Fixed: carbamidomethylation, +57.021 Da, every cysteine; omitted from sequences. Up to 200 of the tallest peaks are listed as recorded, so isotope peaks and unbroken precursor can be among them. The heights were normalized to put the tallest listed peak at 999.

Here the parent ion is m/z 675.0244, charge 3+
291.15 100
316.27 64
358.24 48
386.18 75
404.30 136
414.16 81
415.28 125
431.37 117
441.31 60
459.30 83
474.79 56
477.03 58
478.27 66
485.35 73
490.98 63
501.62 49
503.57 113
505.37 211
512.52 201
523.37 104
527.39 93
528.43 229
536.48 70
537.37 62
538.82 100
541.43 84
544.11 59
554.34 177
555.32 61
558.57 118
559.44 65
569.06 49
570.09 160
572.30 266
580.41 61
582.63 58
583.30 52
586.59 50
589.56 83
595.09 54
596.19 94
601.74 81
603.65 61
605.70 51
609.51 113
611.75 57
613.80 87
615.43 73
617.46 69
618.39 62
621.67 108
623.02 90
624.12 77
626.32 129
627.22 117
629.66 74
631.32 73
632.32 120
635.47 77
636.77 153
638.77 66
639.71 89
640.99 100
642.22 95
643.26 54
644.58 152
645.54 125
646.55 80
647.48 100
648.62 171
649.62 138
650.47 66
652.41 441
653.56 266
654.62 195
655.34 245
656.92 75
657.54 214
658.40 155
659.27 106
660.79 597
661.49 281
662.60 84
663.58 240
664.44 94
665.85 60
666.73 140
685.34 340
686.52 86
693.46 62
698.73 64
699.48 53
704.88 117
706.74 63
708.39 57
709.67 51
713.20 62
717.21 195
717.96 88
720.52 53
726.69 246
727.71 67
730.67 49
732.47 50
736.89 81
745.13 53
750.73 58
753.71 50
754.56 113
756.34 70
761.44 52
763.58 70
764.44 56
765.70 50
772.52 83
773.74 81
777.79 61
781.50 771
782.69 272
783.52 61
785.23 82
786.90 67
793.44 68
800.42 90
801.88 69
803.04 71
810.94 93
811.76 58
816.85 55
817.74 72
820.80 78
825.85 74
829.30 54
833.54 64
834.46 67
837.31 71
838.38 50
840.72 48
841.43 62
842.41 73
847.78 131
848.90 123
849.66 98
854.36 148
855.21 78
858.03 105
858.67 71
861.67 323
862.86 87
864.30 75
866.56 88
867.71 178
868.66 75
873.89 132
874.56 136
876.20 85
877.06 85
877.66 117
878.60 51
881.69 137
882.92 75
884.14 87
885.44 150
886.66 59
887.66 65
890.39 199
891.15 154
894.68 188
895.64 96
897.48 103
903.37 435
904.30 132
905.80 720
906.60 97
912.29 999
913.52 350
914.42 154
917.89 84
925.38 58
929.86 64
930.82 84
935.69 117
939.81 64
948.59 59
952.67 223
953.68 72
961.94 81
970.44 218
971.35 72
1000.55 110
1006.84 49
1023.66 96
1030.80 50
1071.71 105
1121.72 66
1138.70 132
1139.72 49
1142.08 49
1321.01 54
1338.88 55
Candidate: TVEELISLDAK[Carbamyl]EFTLGSK
Assignment confidence: high
Modified residues: carbamylation on K11 | Formula: C89H147N21O32 | Share of listed intensity explained: 24% | Bond coverage: 14 of 17 | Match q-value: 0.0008 | Protein: Manganese-dependent inorganic pyrophosphatase (ppaC, P37487) | Residues: 195-212 | Neutral mass: 2022.051 Da | Order taken from the database: T1-V2, G16-K18
Fragment annotation:
291.15 → y3
404.30 → y4
459.30 → b4
505.37 → y5
512.52 → y9^2+
554.34 → b5-H2O
555.32 → b5-H2O isotope
570.09 → y10^2+
572.30 → b5
626.32 → y11^2+
652.41 → y6
685.34 → b6
726.69 → y13^2+
772.52 → b7
781.50 → y7
782.69 → y7 isotope
847.78 → y15^2+
912.29 → y16^2+
952.67 → y8 or y17-H2O^2+
1000.55 → b9
1023.66 → y9
1071.71 → b10
1138.70 → y10
1139.72 → y10 isotope

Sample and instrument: The sample comes from Bacillus subtilis subsp. subtilis str. 168. It compares small protein enrichment on small-pore solid phase material, alternative proteases to trypsin (Lys-C, Arg-C, chymotrypsin) and a proteogenomic search database, and applies the protocol to cells grown under 14 conditions. Experimental condition: strain: 168 trp+; material: cells; extract: Lys-C digest; method: LTQ Orbitrap Elite, CID. Digested with trypsin. The data were collected using CID fragmentation. Fragment m/z values are accurate only to about 0.5.